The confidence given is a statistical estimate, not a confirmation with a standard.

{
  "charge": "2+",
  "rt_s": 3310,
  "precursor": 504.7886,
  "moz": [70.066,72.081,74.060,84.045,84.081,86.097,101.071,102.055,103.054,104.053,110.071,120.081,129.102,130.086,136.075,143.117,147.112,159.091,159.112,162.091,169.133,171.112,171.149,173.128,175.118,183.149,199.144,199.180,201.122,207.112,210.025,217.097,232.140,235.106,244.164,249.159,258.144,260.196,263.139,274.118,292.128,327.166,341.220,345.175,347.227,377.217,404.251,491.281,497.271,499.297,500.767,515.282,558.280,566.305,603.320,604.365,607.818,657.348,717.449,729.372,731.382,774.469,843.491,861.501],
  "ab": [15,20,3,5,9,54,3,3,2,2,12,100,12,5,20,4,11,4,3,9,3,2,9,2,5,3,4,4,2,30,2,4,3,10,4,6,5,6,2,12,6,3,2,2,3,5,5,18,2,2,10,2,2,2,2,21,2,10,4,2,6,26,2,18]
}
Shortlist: {"FSGLLSGSIK": "99%"}
PTMs: none
Source protein: Tensin-1 (TNS1, Q9HBL0)
Location: 294-303
Assignments: 84.081 immonium K-NH3 | 86.097 immonium L/I | 120.081 immonium F | 129.102 y(1)-H2O | 130.086 y(1)-NH3 | 143.117 GL-CO internal | 147.112 y(1) | 171.112 GL internal | 173.128 LS-CO internal | 201.122 LS internal | 207.112 a(2) | 217.097 b(2)-H2O | 235.106 b(2) | 258.144 SGL internal | 260.196 y(2) | 274.118 b(3)-H2O | 292.128 b(3) | 345.175 LSGS internal | 347.227 y(3) | 404.251 y(4) | 491.281 y(5) | 604.365 y(6) | 717.449 y(7) | 774.469 y(8) | 843.491 y(9)-H2O | 861.501 y(9)

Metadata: This sample is of Homo sapiens origin. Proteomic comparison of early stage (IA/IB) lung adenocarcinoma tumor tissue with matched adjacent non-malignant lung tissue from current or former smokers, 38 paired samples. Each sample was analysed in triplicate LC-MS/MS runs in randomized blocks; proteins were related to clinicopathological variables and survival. Sample details: material: lung tissue; clinical group: adjacent non-malignant lung tissue; method: nanoLC-MS/MS, Q Exactive Plus, data-dependent, label-free. Acquired with HCD fragmentation.